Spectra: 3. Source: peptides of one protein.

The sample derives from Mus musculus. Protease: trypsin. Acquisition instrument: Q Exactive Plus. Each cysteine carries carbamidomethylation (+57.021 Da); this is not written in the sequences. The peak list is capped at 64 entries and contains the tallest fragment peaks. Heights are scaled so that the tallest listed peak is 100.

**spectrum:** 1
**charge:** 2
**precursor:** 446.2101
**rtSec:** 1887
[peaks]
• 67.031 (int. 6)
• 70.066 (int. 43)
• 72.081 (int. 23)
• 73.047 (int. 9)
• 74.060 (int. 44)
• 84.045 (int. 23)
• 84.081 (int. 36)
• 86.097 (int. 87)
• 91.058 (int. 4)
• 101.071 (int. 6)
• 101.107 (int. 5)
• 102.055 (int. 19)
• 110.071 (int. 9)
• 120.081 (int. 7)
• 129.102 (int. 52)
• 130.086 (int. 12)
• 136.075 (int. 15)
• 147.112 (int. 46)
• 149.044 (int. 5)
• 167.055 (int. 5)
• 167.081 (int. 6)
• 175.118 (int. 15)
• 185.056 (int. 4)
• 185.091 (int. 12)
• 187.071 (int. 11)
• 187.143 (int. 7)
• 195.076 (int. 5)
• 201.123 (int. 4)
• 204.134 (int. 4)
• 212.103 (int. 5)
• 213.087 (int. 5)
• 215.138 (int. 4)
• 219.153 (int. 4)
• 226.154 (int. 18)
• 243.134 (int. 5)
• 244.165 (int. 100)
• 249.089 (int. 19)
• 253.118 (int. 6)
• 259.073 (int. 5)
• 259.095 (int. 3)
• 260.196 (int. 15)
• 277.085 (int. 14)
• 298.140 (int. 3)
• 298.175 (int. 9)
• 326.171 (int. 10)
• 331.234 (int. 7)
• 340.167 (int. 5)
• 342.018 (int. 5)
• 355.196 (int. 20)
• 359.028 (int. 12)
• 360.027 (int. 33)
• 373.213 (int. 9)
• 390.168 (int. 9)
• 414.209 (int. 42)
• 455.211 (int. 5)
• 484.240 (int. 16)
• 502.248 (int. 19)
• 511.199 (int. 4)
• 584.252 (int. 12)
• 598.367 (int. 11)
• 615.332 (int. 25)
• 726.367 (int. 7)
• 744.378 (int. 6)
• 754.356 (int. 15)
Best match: M(ox)EIEEPK (confidence 0.99)
Ions assigned: 70.066 imm P, 84.045 imm E-H2O, 84.081 imm K-NH3, 86.097 imm L/I, 101.107 imm K, 102.055 imm E, 129.102 y1-H2O, 130.086 y1-NH3, 147.112 y1, 213.087 b2-CH4SO, 215.138 internal EI-CO, 226.154 y2-H2O, 243.134 internal EI, 244.165 y2, 249.089 a2, 259.073 b2-H2O, 277.085 b2, 326.171 b3-CH4SO, 355.196 y3-H2O, 390.168 b3, 414.209 prec-CH4SO++, 455.211 b4-CH4SO, 484.240 y4-H2O, 502.248 y4, 584.252 b5-CH4SO, 615.332 y5, 726.367 y6-H2O, 744.378 y6

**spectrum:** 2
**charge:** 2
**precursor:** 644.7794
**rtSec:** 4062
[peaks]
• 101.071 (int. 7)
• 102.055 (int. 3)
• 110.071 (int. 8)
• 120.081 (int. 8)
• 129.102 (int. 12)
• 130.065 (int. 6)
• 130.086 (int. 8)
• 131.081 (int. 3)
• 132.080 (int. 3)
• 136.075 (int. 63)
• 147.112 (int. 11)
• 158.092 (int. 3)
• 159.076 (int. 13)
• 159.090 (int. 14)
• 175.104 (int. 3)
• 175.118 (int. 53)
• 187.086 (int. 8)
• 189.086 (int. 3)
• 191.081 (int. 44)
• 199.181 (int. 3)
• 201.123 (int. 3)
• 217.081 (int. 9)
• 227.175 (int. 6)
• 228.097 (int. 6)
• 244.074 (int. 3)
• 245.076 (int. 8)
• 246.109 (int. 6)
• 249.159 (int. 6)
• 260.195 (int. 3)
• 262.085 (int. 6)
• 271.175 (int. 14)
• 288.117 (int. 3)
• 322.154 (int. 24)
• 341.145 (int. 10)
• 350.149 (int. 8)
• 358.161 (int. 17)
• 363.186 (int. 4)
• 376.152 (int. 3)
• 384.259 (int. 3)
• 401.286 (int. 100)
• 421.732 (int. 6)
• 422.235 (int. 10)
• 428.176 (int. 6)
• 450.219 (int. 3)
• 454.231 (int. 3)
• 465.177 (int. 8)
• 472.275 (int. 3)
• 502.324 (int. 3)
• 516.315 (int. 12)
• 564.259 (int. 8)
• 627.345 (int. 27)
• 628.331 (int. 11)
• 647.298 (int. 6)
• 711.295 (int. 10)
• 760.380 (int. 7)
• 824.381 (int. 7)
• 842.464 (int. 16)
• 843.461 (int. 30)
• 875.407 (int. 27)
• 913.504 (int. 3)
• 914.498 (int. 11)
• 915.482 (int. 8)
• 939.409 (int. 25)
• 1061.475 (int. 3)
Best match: YWDLM(ox)NSSEK (confidence 0.99)
Ions assigned: 102.055 imm E, 129.102 y1-H2O, 130.086 y1-NH3, 136.075 imm Y, 147.112 y1, 159.090 imm W, 322.154 a2, 350.149 b2, 363.186 y3, 376.152 internal DLM(ox), 450.219 y4, 465.177 b3, 564.259 y5, 647.298 y6-CH4SO, 711.295 y6, 760.380 y7-CH4SO, 824.381 y7, 875.407 y8-CH4SO, 939.409 y8

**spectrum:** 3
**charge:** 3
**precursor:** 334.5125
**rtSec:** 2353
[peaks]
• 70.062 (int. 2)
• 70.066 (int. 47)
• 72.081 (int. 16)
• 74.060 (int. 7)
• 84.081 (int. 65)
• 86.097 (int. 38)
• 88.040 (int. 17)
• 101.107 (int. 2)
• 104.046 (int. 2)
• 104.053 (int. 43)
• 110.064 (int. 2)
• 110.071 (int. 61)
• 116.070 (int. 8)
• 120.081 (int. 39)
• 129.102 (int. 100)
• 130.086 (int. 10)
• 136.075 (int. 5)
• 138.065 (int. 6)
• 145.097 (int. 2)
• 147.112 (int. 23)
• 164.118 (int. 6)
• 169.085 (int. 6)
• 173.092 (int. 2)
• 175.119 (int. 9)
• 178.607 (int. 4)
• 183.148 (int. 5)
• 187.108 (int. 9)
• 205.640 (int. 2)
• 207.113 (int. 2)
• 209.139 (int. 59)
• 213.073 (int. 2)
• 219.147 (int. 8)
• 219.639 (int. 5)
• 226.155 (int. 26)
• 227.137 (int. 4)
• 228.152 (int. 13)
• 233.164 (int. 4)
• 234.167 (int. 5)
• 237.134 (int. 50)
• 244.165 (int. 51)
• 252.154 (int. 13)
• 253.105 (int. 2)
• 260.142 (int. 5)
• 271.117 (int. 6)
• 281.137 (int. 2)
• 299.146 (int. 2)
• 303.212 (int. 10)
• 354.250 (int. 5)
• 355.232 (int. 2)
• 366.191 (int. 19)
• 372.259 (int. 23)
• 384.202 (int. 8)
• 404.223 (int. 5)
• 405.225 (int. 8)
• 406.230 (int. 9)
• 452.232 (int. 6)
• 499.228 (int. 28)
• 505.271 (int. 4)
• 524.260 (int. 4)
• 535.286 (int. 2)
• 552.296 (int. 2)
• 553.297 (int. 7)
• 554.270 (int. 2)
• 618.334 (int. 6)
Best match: HVFDMKPK (confidence 0.99)
Ions assigned: 70.066 imm P, 72.081 imm V, 74.060 y1++, 84.081 imm K-NH3, 88.040 imm D, 101.107 imm K, 104.053 imm M, 110.064 b2-H2O++, 110.071 imm H, 120.081 imm F, 129.102 y1-H2O, 130.086 y1-NH3, 147.112 y1, 209.139 a2, 226.155 y2-H2O, 227.137 y2-NH3, 237.134 b2, 244.165 y2, 252.154 y4++, 260.142 internal MK, 354.250 y3-H2O, 355.232 y3-NH3, 366.191 b3-H2O, 372.259 y3, 384.202 b3, 499.228 b4

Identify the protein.
GTP-binding protein 4 (Gtpbp4, Q99ME9).

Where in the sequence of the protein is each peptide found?
MEIEEPK (388-394), YWDLMNSSEK (416-425), HVFDMKPK (612-619).

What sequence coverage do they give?
That is 25 of 634 residues, so 4%.